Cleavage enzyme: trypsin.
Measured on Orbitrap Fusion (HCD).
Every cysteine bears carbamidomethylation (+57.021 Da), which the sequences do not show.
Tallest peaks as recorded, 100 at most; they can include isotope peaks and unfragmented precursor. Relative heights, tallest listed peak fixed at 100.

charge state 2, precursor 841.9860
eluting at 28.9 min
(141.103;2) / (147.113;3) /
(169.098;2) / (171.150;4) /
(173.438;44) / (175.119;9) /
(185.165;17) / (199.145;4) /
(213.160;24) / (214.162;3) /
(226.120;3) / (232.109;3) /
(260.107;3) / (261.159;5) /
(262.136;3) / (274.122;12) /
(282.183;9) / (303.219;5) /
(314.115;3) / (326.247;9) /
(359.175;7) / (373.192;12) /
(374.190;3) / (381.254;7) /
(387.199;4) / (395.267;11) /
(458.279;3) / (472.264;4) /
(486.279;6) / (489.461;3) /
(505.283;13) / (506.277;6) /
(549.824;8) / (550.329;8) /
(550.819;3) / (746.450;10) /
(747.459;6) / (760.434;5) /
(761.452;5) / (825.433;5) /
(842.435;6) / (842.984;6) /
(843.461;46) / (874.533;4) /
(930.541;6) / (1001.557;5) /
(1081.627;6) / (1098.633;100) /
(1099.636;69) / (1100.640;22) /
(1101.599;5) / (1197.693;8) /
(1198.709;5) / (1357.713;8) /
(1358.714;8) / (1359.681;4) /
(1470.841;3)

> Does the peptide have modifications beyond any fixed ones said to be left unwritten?
No modifications to list.

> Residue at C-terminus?
Arginine (R).

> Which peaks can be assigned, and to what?
175.119 -> y1 +R, 303.219 -> y2 +K, 760.434 -> y6, 930.541 -> y8 +GI, 1001.557 -> y9 +A, 1098.633 -> y10 +P, 549.824 -> y10++, 1197.693 -> y11 +V, 1357.713 -> y12 +C, 1470.841 -> y13 +I, 213.160 -> b2 +VI, 326.247 -> b3 +I, 486.279 -> b4 +C, 185.165 -> a2, 458.279 -> a4, 141.103 -> int PA-CO, 169.098 -> int PA, 226.120 -> int PAG, 260.107 -> int CV, 274.122 -> int IC, 373.192 -> int ICV, 214.162 -> b2 isotope, 550.329 -> y10++ isotope, 1099.636 -> y10 isotope, 1100.640 -> y10 2nd isotope, 1358.714 -> y12 isotope

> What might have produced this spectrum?
VIICVPAGITQVEKR
Certainty: secure, 99%

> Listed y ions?
y1, y2, y6, y8, y9, y10, y11, y12 and y13.

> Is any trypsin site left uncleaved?
1, namely after K14.

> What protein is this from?
Cell shape-determining protein MreB (ppx, D5RDX3), residues 114 to 128.

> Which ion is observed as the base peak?
It is y10 at m/z 1098.633: the last 10 residues (PAGITQVEKR), charge 1+.